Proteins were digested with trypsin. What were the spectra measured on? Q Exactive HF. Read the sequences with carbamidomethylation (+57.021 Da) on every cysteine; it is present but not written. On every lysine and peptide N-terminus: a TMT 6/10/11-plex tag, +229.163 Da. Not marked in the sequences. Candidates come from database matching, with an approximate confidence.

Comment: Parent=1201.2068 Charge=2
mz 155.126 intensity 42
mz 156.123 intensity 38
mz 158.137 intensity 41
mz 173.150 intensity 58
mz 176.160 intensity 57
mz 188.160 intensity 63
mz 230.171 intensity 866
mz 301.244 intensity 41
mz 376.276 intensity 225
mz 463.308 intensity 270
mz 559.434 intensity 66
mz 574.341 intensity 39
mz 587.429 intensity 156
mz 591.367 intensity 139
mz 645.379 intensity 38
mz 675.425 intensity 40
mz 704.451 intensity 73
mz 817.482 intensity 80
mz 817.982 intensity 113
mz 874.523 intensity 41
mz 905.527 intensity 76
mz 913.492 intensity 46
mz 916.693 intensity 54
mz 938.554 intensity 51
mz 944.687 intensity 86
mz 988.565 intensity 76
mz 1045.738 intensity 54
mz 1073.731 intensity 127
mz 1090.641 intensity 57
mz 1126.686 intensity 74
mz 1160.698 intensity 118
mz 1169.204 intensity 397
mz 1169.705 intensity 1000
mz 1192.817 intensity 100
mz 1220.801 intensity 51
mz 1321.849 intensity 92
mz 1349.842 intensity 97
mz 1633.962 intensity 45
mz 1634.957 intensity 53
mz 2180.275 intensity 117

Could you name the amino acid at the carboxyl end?
Lysine, written K.

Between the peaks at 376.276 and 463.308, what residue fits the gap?
Taking the difference yields 87.032, in agreement with serine (S), residue mass 87.032.

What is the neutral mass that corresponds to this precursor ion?
That works out to 2400.399 Da: (m/z − 1.00728) × 2.

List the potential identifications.
KKEFEM[Oxidation]SNLQSK
Match probability: 99%

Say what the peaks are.
230.171  cleaved tag
376.276  y1
463.308  y2
559.434  a1
574.341  y3-NH3
587.429  b1
591.367  y3
704.451  y4
905.527  y6
916.693  a2
944.687  b2
988.565  y7-CH4SO
1045.738  a3
1073.731  b3
1169.204  precursor-CH4SO++
1169.705  precursor-CH4SO++ isotope
1220.801  b4
1321.849  a5
1349.842  b5
1633.962  b8-CH4SO
1634.957  b8-CH4SO isotope